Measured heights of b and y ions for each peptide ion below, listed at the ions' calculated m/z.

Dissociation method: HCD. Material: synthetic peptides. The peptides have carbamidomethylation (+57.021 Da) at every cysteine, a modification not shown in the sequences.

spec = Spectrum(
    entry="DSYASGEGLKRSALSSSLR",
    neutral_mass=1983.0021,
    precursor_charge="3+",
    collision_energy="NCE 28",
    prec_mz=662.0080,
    m_z=[175.119, 203.066, 366.130, 437.167, 462.267, 488.780, 524.199, 549.299, 552.828, 609.370, 637.881, 702.402, 730.913, 774.429, 809.947, 820.452, 891.479],
    intensity=[50, 60, 140, 80, 10, 30, 20, 30, 30, 10, 190, 60, 410, 999, 909, 30, 240],
    ann=["y1", "b2", "b3", "b4", "y4", "y9^2+", "b5", "y5", "y10^2+", "y11^2+", "y12^2+", "y13^2+", "y14^2+", "y15^2+", "y16^2+", "y8", "y17^2+"]
)

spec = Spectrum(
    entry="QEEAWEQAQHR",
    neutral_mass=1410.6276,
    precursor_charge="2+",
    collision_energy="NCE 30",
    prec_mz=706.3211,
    m_z=[175.119, 258.108, 312.178, 387.151, 440.236, 458.188, 477.731, 511.274, 513.249, 577.771, 639.332, 642.292, 644.267, 768.375, 954.454, 1025.491, 1154.534],
    intensity=[270, 260, 330, 250, 180, 120, 220, 370, 170, 170, 589, 130, 60, 999, 769, 589, 460],
    ann=["y1", "b2", "y2", "b3", "y3", "b4", "y7^2+", "y4", "y8^2+", "y9^2+", "y5", "y10^2+", "b5", "y6", "y7", "y8", "y9"]
)

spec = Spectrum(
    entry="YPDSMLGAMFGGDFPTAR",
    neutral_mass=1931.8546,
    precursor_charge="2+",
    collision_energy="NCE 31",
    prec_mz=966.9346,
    m_z=[175.119, 246.156, 261.123, 347.204, 376.150, 444.257, 463.182, 591.325, 594.223, 706.352, 707.307, 763.373, 820.395, 835.365, 885.403, 967.463, 1098.504, 1169.541, 1226.562, 1339.646, 1342.544, 1470.687, 1557.719, 1672.746],
    intensity=[170, 30, 70, 30, 120, 180, 120, 719, 120, 60, 80, 100, 340, 60, 60, 809, 370, 240, 999, 509, 40, 130, 100, 130],
    ann=["y1", "y2", "b2", "y3", "b3", "y4", "b4", "y5", "b5", "y6", "b6", "y7", "y8", "b8", "y17^2+", "y9", "y10", "y11", "y12", "y13", "b13", "y14", "y15", "y16"]
)

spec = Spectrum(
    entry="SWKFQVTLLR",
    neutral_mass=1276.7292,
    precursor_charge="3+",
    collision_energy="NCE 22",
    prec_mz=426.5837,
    m_z=[175.119, 201.147, 251.671, 274.119, 288.203, 301.205, 339.174, 388.708, 401.287, 402.214, 438.769, 439.232, 502.335, 502.816, 549.282, 595.856, 601.403, 677.341, 729.462, 776.409, 876.530],
    intensity=[50, 30, 130, 200, 200, 30, 140, 90, 430, 20, 10, 90, 909, 999, 30, 290, 240, 290, 30, 90, 90],
    ann=["y1", "y3^2+", "y4^2+", "b2", "y2", "y5^2+", "b5^2+", "b6^2+", "y3", "b3", "y7^2+", "b7^2+", "y4", "y8^2+", "b4", "y9^2+", "y5", "b5", "y6", "b6", "y7"]
)

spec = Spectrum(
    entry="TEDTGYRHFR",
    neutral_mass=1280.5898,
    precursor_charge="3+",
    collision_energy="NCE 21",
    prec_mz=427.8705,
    m_z=[231.098, 346.124, 418.220, 468.744, 526.257, 590.778],
    intensity=[150, 10, 20, 150, 999, 320],
    ann=["b2", "b3", "y6^2+", "y7^2+", "y8^2+", "y9^2+"]
)

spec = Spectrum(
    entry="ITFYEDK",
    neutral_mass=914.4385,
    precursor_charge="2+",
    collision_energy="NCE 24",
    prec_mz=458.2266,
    m_z=[147.113, 215.139, 262.140, 351.161, 391.182, 401.685, 554.246, 701.314, 802.362],
    intensity=[20, 410, 120, 50, 70, 30, 200, 999, 699],
    ann=["y1", "b2", "y2", "y5^2+", "y3", "y6^2+", "y4", "y5", "y6"]
)

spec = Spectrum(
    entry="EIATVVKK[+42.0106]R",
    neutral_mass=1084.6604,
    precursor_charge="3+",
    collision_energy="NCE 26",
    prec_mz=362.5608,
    m_z=[175.119, 237.163, 286.698, 336.232, 386.756, 422.274, 473.319, 478.816, 572.388, 671.456, 772.504],
    intensity=[70, 10, 220, 450, 480, 999, 310, 10, 589, 290, 40],
    ann=["y1", "y3^2+", "y4^2+", "y5^2+", "y6^2+", "y7^2+", "y3", "y8^2+", "y4", "y5", "y6"]
)

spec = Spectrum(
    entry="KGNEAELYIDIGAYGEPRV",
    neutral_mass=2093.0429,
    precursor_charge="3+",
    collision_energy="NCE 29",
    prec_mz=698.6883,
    m_z=[118.086, 360.687, 371.240, 453.222, 481.259, 500.283, 509.764, 557.304, 567.277, 623.819, 629.289, 652.330, 720.367, 742.373, 791.405, 848.426, 905.436, 1018.520, 1076.537, 1133.547, 1246.631, 1374.690],
    intensity=[210, 110, 450, 100, 50, 120, 70, 819, 200, 50, 130, 150, 589, 370, 320, 999, 460, 150, 180, 569, 60, 40],
    ann=["y1", "y6^2+", "y3", "b8^2+", "y9^2+", "y4", "b9^2+", "y5", "b10^2+", "b11^2+", "b6", "b12^2+", "y6", "b7", "y7", "y8", "b8", "b9", "y10", "b10", "b11", "b13"]
)

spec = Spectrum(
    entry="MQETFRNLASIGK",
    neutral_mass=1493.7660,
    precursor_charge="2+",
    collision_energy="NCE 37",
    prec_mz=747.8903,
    m_z=[147.113, 204.134, 260.106, 317.218, 389.149, 404.250, 454.208, 475.287, 510.750, 793.366, 907.409, 1005.584, 1020.493, 1091.530, 1106.632, 1178.562, 1235.674, 1291.646, 1348.668],
    intensity=[290, 999, 300, 160, 60, 170, 60, 70, 70, 50, 150, 50, 80, 160, 90, 470, 200, 70, 80],
    ann=["y1", "y2", "b2", "y3", "b3", "y4", "b7^2+", "y5", "b8^2+", "b6", "b7", "y9", "b8", "b9", "y10", "b10", "y11", "b11", "b12"]
)

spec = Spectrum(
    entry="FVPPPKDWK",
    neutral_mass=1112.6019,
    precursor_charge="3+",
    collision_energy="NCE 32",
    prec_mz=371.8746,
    m_z=[147.113, 247.144, 333.192, 337.187, 385.713, 434.240, 448.219, 483.774, 576.314, 673.367, 770.420],
    intensity=[280, 110, 999, 150, 759, 290, 200, 80, 100, 689, 739],
    ann=["y1", "b2", "y2", "y5^2+", "y6^2+", "y7^2+", "y3", "y8^2+", "y4", "y5", "y6"]
)

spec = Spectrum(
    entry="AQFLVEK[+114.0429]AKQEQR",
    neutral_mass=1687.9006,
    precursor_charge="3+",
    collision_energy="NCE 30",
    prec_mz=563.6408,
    m_z=[175.119, 200.103, 303.178, 347.171, 432.220, 460.255, 501.274, 560.279, 565.799, 615.333, 671.875, 688.366, 745.410, 759.411, 1001.549, 1130.591, 1229.660],
    intensity=[30, 270, 20, 80, 20, 10, 70, 60, 160, 340, 350, 60, 999, 60, 20, 20, 10],
    ann=["y1", "b2", "y2", "b3", "y3", "b4", "b8^2+", "y4", "y8^2+", "y9^2+", "y10^2+", "b6", "y11^2+", "y6", "y7", "y8", "y9"]
)

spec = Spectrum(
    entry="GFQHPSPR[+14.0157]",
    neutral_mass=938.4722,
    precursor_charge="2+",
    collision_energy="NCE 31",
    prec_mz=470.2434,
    m_z=[189.135, 205.097, 286.187, 304.169, 333.156, 368.198, 373.219, 441.733, 470.272, 607.331, 735.390],
    intensity=[40, 60, 20, 160, 50, 20, 30, 20, 999, 240, 60],
    ann=["y1", "b2", "y2", "y5^2+", "b3", "y6^2+", "y3", "y7^2+", "y4", "y5", "y6"]
)

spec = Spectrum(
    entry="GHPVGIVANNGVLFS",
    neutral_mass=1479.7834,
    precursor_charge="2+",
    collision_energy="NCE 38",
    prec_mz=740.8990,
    m_z=[106.050, 195.088, 253.118, 292.140, 330.695, 366.214, 391.209, 423.235, 448.230, 480.257, 508.767, 561.314, 660.383, 712.388, 731.420, 845.463, 959.506, 1016.527, 1115.596, 1228.680],
    intensity=[110, 999, 619, 80, 70, 140, 230, 100, 270, 300, 450, 749, 649, 300, 420, 260, 90, 859, 310, 90],
    ann=["y1", "b2", "y2", "b3", "b7^2+", "b8^2+", "b4", "b9^2+", "b5", "b10^2+", "b11^2+", "b6", "b7", "y14^2+", "b8", "b9", "b10", "b11", "b12", "b13"]
)